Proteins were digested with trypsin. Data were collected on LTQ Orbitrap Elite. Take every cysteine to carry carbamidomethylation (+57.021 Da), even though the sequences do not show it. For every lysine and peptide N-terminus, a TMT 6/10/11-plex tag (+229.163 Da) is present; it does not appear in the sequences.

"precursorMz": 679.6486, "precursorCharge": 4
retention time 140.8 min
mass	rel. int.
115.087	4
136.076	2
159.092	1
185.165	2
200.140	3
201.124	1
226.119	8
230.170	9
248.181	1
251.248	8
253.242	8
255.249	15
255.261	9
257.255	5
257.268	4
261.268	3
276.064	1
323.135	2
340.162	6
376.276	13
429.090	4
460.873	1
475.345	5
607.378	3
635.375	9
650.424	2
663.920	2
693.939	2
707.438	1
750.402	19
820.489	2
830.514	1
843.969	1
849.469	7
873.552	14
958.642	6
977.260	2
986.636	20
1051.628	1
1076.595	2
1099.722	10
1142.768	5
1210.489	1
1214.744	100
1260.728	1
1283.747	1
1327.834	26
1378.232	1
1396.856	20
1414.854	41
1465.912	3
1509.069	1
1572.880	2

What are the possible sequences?
KTGQLIDLSPQNLVDCVK (prob. 0.99)

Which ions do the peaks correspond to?
1214.744 → b7
1414.854 → b9
1327.834 → b8
986.636 → b5
1396.856 → b9-18
750.402 → y4
873.552 → b4
376.276 → y1
1099.722 → b6
230.170 → whole tag
635.375 → y3
226.119 → internal PQ
849.469 → y5
340.162 → internal PQN
958.642 → a5
475.345 → y2
820.489 → b11(2+)
1076.595 → y7
276.064 → internal DC
201.124 → internal LS

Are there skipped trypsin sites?
1, namely after K1.

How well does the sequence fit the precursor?
A theoretical m/z of 679.6475 puts the error at +1.6 ppm.

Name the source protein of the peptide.
Cathepsin K (A0A3Q2DBK8), residues 159 to 176.